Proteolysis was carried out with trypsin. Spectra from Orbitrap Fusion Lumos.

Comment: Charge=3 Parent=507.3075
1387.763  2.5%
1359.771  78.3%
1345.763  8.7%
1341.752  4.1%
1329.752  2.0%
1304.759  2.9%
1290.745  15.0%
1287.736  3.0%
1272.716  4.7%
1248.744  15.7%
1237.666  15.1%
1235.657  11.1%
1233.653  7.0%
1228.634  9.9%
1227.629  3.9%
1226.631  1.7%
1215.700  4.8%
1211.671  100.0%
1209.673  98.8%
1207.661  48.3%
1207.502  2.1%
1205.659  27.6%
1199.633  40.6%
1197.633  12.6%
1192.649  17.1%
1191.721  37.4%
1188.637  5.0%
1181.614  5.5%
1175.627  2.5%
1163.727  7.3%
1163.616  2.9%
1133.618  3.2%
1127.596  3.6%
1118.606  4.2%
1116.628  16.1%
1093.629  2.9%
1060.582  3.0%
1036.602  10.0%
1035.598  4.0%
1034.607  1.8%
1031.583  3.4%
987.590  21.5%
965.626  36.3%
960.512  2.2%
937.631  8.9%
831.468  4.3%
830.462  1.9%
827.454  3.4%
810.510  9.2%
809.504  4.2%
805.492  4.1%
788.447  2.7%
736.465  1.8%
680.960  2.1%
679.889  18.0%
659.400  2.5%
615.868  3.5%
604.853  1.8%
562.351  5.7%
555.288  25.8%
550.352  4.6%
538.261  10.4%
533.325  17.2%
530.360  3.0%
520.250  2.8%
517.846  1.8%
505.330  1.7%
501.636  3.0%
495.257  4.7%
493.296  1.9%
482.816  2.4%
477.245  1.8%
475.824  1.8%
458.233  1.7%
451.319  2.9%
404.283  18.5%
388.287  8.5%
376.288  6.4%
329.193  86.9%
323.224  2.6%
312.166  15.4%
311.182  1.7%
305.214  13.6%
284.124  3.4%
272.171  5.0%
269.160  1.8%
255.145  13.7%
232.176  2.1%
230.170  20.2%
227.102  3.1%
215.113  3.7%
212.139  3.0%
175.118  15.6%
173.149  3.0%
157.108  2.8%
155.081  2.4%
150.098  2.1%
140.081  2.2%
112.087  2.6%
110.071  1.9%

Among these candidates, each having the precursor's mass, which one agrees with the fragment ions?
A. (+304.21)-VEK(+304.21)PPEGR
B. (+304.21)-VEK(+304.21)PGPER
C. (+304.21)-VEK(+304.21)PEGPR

Option C: (+304.21)-VEK(+304.21)PEGPR. Per candidate, the matched b and y ions number 8 for A, 8 for B and 12 for C.

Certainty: 99%
Fragment matches: immonium R-NH3 (112.087) | y1-H2O (157.108) | y1 (175.118) | y2-NH3 (255.145) | y2 (272.171) | int(PEG) (284.124) | tag ion (305.214) | y3-H2O (311.182) | y3-NH3 (312.166) | y3 (329.193) | a1 (376.288) | b1 (404.283) | y4 (458.233) | p-NH3+++ (501.636) | a2 (505.330) | b2 (533.325) | y5-NH3 (538.261) | y5 (555.288) | b6-H2O++ (615.868) | int(EK(+304.21)P) (659.400) | int(EK(+304.21)PE) (788.447) | a3 (937.631) | b3 (965.626) | y6 (987.590) | y7 (1116.628) | a5 (1163.727) | b5 (1191.721) | b6 (1248.744)